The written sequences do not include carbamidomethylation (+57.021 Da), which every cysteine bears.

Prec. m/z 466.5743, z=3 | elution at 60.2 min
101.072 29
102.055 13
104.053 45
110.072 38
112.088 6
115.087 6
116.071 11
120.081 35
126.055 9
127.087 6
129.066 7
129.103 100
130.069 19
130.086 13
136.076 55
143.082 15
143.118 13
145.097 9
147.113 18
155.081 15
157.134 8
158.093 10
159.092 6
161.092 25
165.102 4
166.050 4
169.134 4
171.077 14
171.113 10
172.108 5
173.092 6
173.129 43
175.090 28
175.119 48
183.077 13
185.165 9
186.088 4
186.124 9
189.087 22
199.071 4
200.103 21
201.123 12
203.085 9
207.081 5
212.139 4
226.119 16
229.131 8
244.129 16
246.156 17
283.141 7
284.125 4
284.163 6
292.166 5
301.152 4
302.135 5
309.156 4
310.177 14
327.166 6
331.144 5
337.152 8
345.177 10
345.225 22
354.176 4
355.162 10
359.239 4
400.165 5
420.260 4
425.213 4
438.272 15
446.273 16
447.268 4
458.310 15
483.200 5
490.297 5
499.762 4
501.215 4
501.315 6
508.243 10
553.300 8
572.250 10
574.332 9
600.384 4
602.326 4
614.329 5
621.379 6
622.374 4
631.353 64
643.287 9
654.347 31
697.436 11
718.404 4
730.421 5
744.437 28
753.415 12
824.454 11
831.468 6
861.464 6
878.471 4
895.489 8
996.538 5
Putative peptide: MAQATAAVTDKYK
How sure: high
Other possibilities: none in contention
Modifications: none; Monoisotopic mass: 1396.7021 Da; Precursor error: -0.7 ppm; Bond coverage: 11 of 12; Precursor neutral mass: 1396.701 Da; Order not shown by the fragments: M1-A2
Annotated peaks: 101.072 imm. Q; 104.053 imm. M; 129.103 y1-H2O; 130.086 y1-NH3; 136.076 imm. Y; 147.113 y1; 175.090 a2; 203.085 b2; 226.119 internal ATA-H2O; 244.129 internal ATA; 283.141 internal QAT-H2O; 292.166 y2-H2O; 301.152 internal QAT; 310.177 y2; 327.166 internal TDK-H2O; 331.144 b3; 345.177 internal TDK; 420.260 y3-H2O; 438.272 y3; 508.243 internal TDKY; 553.300 y4; 654.347 y5; 753.415 y6; 824.454 y7; 878.471 y8-NH3; 895.489 y8; 996.538 y9

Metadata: Sampled organism(s): Bordetella bronchiseptica. Experimental condition: material: cells; medium: Stainer-Scholte medium. Protease used: trypsin. Mass spectrometer: Q Exactive.